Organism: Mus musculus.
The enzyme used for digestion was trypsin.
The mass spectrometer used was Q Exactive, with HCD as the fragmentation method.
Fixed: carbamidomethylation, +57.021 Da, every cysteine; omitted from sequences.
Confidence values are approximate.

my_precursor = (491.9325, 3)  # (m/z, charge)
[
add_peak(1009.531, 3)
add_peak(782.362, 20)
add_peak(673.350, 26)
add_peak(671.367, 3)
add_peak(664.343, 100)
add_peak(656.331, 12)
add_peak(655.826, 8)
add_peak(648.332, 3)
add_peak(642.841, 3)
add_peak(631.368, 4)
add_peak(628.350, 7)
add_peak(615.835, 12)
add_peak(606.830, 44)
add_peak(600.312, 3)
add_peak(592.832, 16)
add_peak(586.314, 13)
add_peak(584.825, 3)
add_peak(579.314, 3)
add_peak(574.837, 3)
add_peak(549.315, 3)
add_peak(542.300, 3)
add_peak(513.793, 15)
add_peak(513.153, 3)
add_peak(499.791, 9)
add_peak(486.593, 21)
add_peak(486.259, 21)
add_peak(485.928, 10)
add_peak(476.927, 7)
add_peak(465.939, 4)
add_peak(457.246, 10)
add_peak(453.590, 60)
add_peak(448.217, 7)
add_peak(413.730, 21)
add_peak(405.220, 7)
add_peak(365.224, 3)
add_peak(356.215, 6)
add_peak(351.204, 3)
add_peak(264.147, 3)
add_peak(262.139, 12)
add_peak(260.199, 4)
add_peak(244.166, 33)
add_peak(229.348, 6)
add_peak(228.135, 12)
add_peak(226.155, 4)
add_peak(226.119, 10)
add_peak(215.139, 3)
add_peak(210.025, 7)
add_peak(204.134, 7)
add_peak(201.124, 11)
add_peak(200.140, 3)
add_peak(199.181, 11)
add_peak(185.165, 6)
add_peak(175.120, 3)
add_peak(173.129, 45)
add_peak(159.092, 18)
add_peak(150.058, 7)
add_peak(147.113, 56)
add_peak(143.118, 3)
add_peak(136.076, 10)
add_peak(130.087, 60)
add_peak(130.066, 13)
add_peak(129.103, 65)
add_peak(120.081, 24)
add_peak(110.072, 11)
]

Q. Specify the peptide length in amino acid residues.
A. 12 amino acid residues.

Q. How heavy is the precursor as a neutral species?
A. It comes to 1472.776 Da, via (m/z − 1.00728) × 3.

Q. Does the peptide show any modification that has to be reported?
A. Yes. What should be reported: deamidation on N1.

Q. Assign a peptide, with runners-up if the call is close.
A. N[+0.9840]GIIRRDSLWDK (prob. 0.95)

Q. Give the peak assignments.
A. 129.103 y1-H2O+; 130.087 y1-NH3+; 147.113 y1+; 159.092 imm. W; 173.129 int. SL-CO; 201.124 int. SL; 262.139 y2+; 356.215 b6++; 405.220 b7-NH3++; 413.730 b7++; 448.217 y3+; 453.590 y11+++; 457.246 b8++; 485.928 parent-H2O+++; 486.259 parent-NH3+++; 486.593 parent-NH3+++ 13C; 513.793 b9++; 586.314 y9-NH3++; 606.830 b10++; 648.332 y5+; 655.826 b11-NH3++; 656.331 b11-NH3++ 13C; 664.343 b11++; 671.367 y11-NH3++; 1009.531 b9-NH3+